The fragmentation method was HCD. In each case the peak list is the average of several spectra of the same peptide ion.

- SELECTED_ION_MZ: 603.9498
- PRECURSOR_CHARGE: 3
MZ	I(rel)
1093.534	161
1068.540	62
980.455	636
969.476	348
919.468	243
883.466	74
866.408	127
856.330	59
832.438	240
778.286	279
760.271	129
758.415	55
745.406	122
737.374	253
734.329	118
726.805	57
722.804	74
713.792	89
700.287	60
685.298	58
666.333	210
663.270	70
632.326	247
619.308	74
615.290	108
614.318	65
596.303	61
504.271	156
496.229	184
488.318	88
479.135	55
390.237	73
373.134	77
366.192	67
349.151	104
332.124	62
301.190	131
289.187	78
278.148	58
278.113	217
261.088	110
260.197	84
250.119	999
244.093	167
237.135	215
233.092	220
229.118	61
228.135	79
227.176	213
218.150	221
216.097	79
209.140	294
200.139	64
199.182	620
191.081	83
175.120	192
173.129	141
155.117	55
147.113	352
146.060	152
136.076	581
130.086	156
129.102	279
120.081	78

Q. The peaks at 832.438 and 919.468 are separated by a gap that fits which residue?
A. The gap comes to 87.030. The residue that fits is serine (S), residue mass 87.032.

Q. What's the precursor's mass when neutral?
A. 1808.828 Da; that is (m/z − 1.00728) times 3.

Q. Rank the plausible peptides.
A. {"TGTNSDSDLSSIQDEIK": "firm"}

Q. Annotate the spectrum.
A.
129.102: y1-H2O
130.086: y1-NH3
147.113: y1
260.197: y2
373.134: int(QDE)
504.271: y4
614.318: y5-H2O
615.290: y5-NH3
632.326: y5
663.270: b7
666.333: y12-H2O++
745.406: y6
760.271: b8-H2O
778.286: b8
832.438: y7
919.468: y8

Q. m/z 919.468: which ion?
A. The ion y8 gives the peak at m/z 919.468; it corresponds to the last 8 residues (SSIQDEIK), charge 1+.

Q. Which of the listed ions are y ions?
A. y1, y2, y4, y5, y6, y7 and y8.

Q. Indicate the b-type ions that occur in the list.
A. b7 and b8.